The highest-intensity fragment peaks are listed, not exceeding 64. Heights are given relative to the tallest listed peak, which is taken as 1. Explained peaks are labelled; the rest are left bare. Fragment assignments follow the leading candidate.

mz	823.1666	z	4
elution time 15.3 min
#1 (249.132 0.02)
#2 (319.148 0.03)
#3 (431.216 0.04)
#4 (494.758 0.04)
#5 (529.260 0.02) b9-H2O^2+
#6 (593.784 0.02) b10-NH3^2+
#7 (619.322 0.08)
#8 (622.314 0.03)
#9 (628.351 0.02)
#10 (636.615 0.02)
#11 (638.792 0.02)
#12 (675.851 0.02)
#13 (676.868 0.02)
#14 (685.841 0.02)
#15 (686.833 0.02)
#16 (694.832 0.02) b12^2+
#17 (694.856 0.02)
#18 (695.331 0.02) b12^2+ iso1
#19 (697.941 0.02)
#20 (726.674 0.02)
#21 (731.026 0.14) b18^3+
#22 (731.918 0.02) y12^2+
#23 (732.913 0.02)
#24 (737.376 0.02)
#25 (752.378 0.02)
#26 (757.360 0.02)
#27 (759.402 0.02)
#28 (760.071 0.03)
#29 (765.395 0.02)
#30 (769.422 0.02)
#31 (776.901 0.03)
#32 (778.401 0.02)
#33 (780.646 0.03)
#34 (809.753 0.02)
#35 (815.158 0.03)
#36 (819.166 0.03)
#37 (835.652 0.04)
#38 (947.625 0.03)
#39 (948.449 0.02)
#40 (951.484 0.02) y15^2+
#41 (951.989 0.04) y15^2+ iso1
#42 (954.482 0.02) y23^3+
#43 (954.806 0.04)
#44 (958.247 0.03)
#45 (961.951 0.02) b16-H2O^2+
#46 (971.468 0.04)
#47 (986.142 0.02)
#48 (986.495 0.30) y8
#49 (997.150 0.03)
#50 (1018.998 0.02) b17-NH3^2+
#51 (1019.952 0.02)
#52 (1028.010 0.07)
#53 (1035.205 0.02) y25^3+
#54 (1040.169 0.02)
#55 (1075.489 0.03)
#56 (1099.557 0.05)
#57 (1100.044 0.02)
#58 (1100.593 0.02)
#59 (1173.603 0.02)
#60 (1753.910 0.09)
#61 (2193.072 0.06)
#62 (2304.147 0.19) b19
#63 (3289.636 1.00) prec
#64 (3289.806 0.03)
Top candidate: ADNKFNKEQQNAFYEILHLPNLTEEQR
Reliability: possible
Measured neutral mass: 3288.637 Da

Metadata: The peptides result from digestion with trypsin.